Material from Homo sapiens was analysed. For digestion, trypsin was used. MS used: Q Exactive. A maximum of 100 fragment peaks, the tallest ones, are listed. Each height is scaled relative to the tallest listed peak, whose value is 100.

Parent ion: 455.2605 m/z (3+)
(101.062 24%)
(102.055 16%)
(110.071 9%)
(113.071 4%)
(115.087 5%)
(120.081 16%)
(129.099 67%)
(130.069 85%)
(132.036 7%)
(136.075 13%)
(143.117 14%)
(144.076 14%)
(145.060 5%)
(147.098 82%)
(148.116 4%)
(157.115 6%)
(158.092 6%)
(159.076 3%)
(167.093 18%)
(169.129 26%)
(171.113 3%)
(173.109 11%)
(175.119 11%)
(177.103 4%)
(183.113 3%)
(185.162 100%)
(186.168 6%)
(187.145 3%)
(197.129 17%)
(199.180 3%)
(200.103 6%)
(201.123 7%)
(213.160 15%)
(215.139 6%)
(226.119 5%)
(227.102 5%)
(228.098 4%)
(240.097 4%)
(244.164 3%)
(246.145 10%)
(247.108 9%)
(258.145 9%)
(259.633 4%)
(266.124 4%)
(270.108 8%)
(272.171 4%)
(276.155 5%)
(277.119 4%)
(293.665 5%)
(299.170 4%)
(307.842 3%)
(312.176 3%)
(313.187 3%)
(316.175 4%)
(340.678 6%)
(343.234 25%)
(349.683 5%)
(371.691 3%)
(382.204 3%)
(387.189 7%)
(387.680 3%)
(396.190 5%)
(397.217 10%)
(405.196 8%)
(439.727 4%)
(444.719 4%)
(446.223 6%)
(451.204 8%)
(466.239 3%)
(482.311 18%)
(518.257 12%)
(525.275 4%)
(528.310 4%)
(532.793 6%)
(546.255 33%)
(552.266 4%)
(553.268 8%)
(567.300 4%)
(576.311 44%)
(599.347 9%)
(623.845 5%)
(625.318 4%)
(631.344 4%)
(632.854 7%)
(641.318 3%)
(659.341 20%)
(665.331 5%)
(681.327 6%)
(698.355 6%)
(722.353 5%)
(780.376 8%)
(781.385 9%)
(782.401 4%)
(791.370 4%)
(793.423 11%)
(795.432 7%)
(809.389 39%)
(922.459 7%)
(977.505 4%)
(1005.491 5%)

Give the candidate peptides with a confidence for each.
* VLSGTIH(+57.02)AGQPVK - 90%

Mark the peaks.
185.162 is a2+; 576.311 is y11++; 343.234 is y3+; 213.160 is b2+; 793.423 is y7+; 397.217 is y7++; 110.071 is H immonium; 258.145 is LSG internal; 599.347 is y6+; 451.204 is H(+57.02)AGQ internal; 632.854 is y12++; 532.793 is y10++; 623.845 is y12-H2O++; 528.310 is y5+; 567.300 is y11-H2O++; 382.204 is GQPV internal; 466.239 is GTIH(+57.02) internal

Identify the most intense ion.
The ion a2+ gives the peak at m/z 185.162; it corresponds to the first 2 residues (VL), charge 1+, minus CO.

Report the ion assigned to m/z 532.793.
m/z 532.793 is y10++: the last 10 residues (GTIHAGQPVK), charge 2+.

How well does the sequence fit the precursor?
Referenced to the computed m/z of 455.2613, the error is -1.7 ppm.